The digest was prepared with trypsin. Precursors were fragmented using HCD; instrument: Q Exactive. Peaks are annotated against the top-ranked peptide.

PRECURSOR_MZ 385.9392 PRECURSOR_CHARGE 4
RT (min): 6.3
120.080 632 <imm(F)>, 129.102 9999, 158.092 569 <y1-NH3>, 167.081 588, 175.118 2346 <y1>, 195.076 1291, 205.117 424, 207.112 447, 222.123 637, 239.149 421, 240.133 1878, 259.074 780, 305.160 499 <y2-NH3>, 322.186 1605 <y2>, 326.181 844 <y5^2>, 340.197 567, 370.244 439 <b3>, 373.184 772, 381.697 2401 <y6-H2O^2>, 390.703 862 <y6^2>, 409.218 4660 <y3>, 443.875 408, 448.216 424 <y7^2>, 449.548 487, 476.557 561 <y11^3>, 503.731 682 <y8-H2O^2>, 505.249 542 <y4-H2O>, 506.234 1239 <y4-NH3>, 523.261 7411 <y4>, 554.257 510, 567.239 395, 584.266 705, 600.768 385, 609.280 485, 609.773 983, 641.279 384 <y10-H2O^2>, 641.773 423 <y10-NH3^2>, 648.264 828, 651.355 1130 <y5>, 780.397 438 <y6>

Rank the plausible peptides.
LKQM(ox)EDEKNSFR [secure, 99%]

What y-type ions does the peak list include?
y1, y2, y3, y4, y5, y6, y7 and y11.

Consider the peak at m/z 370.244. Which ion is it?
What appears at m/z 370.244 is b3, namely the first 3 residues (LKQ), charge 1+.